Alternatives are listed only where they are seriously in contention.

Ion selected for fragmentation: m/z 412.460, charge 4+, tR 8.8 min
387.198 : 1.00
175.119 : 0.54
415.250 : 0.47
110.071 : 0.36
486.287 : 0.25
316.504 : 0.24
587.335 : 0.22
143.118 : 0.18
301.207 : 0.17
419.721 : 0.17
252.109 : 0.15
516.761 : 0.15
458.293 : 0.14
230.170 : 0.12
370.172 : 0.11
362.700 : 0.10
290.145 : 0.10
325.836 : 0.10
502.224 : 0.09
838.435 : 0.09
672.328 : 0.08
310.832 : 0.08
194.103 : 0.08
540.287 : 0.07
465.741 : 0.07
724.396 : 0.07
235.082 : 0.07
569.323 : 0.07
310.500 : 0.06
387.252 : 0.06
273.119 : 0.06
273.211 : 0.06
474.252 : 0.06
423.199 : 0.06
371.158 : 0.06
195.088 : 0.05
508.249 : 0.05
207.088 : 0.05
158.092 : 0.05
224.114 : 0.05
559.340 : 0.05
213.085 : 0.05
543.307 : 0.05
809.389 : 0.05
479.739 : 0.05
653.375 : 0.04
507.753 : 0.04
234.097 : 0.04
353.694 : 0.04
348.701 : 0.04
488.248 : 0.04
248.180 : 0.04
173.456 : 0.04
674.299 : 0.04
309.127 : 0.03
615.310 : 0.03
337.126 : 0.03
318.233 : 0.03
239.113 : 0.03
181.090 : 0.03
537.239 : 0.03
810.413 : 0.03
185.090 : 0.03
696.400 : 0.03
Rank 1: (+229.16)-ANATHNHGLDPDR (prob. 99%)
Mods: a TMT 6/10/11-plex tag on the N-terminus; Monoisotopic mass: 1645.8124 Da; Bonds covered: 12 of 12; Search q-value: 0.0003; Precursor neutral mass: 1645.811 Da
Assigned peaks: {"175.119": "y1", "290.145": "y2", "387.198": "y3", "194.103": "y3(2+)", "502.224": "y4", "615.310": "y5", "672.328": "y6", "809.389": "y7", "301.207": "b1", "415.250": "b2", "486.287": "b3", "587.335": "b4", "724.396": "b5", "362.700": "b5(2+)", "838.435": "b6", "419.721": "b6(2+)", "488.248": "b7(2+)", "325.836": "b7(3+)", "516.761": "b8(2+)", "158.092": "y1-17", "273.119": "y2-17", "370.172": "y3-17", "569.323": "b4-18", "353.694": "b5-18(2+)", "479.739": "b7-17(2+)", "507.753": "b8-18(2+)", "508.249": "b8-17(2+)", "273.211": "a1", "387.252": "a2", "458.293": "a3", "559.340": "a4", "696.400": "a5", "185.090": "int. DP-28", "195.088": "int. HG", "213.085": "int. DP", "224.114": "int. HN-28", "239.113": "int. TH", "252.109": "int. HN", "423.199": "int. HGLD", "110.071": "imm. H", "230.170": "tag ion"}

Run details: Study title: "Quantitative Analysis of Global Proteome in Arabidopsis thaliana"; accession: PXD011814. Material from Arabidopsis thaliana was analysed. Proteins were digested with trypsin. Data were collected with HCD fragmentation on Q Exactive.